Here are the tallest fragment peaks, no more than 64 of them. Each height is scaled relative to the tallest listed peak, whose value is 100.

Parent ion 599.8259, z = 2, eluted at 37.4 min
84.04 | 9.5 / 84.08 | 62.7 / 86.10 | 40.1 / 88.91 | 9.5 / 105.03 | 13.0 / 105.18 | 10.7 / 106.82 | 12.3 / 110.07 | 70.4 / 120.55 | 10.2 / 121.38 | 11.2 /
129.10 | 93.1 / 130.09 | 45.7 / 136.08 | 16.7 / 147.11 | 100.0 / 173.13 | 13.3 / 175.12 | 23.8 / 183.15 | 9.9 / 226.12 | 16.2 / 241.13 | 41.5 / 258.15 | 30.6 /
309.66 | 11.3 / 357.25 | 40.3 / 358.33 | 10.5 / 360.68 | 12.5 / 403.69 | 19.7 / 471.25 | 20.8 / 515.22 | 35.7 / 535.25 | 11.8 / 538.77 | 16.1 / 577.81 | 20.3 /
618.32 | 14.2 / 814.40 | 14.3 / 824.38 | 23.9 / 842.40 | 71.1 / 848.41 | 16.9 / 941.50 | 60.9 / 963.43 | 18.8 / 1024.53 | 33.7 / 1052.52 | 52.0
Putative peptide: TRPPSESSPLK
Assignment confidence: high, 90%
Alternative assignments: none in contention
Formula: C51H87N15O18
Theoretical neutral mass: 1197.6354 Da
Intensity explained: 65%
Bond coverage: 3 of 10
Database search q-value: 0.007
Precursor neutral mass: 1197.637 Da
Order not fixed by the main ion series: T1-R2, P3-S8, P9-L10
Annotated peaks: y1+ (147.11) | y3+ (357.25) | y9+ (941.50) | y9++ (471.25) | b2+ (258.15) | b8+ (842.40) | b10+ (1052.52) | y1-H2O+ (129.10) | y1-NH3+ (130.09) | b2-NH3+ (241.13) | b8-H2O+ (824.38) | a8+ (814.40) | a10+ (1024.53) | imm. E-H2O (84.04) | imm. K-NH3 (84.08) | imm. L/I (86.10)

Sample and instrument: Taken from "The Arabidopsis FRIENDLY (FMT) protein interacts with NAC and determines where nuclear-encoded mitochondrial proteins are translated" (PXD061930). Source organism: Arabidopsis thaliana. Recorded for this sample: material: seedlings; time: 8 days growth, 6 h biotin labelling; medium: liquid medium; extract: streptavidin-purified biotinylated proteins, on-bead trypsin digest. Proteolysis was carried out with trypsin. MS instrument: Q Exactive Plus.